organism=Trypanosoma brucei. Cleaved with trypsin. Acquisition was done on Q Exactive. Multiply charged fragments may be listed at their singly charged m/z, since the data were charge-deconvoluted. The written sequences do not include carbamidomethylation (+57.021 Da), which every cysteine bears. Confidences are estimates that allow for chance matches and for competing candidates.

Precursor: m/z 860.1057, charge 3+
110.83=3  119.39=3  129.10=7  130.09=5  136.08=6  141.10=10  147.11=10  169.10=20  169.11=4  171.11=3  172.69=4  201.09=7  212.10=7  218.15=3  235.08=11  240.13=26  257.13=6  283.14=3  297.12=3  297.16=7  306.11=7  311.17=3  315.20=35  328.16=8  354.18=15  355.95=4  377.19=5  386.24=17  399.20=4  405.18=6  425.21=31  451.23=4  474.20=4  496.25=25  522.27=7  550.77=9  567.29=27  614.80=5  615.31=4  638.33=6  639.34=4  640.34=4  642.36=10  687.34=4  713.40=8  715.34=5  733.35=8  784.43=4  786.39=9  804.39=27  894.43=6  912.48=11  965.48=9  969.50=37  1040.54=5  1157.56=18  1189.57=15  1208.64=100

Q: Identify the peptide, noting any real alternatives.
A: M(ox)SAVSVAAAPAAGGAAAPAAGGAAAGGAAAPAK
How sure: high, 99%

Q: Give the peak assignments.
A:
y1-H2O+	129.10
y1-NH3+	130.09
AP-CO internal	141.10
y1+	147.11
AP internal	169.10
AV internal	171.11
y2+	218.15
b2+	235.08
AAP internal	240.13
AAGG internal	257.13
PAAG internal	297.16
b3+	306.11
AAAP internal	311.17
y3+	315.20
PAAGG internal	354.18
a4+	377.19
y4+	386.24
b4+	405.18
PAAGGA internal	425.21
b5-H2O+	474.20
y17++	640.34
y8+	642.36
y9+	713.40
b8-H2O+	715.34
b8+	733.35
y10+	784.43
b9-H2O+	786.39
b9+	804.39
y12+	912.48
y13+	969.50
y14+	1040.54
b14+	1157.56
y16+	1208.64